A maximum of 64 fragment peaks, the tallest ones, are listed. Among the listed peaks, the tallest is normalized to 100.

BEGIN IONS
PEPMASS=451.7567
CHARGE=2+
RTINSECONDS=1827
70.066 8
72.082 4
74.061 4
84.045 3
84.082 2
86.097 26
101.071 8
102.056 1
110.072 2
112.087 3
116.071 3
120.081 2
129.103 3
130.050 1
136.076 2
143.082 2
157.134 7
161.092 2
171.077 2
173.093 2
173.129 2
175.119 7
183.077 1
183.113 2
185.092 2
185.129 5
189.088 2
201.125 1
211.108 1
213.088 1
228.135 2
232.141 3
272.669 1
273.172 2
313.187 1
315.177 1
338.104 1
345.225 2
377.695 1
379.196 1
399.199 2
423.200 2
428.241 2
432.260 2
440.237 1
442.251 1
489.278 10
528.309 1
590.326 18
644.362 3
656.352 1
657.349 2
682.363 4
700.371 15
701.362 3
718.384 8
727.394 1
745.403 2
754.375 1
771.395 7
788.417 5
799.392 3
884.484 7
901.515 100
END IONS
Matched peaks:
74.06  immonium T
84.05  immonium Q-NH3
86.10  immonium L/I
101.07  immonium Q
112.09  immonium R-NH3
157.13  a2
175.12  y1
185.13  b2
232.14  y2
313.19  b3
345.23  y3
432.26  y4
489.28  y5
590.33  y6
700.37  y7-H2O
701.36  y7-NH3
718.38  y7
Putative peptide: LAQTGSLGR, probability 0.99
Calculated monoisotopic mass: 901.4981 Da
Mass error: +0.8 ppm
Bond coverage: 7 of 8
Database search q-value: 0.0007
Source protein: SH3 domain-binding protein 1 (SH3BP1, Q9Y3L3)
Location: 12-20
Protein's organism: Homo sapiens
Order not shown by the fragments: L1-A2

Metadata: Taxon: Homo sapiens. Conditions of this sample: extract: MHC class I immunoprecipitated peptides. Take into account that no protease digestion was applied to these peptides. Acquired on orbitrap.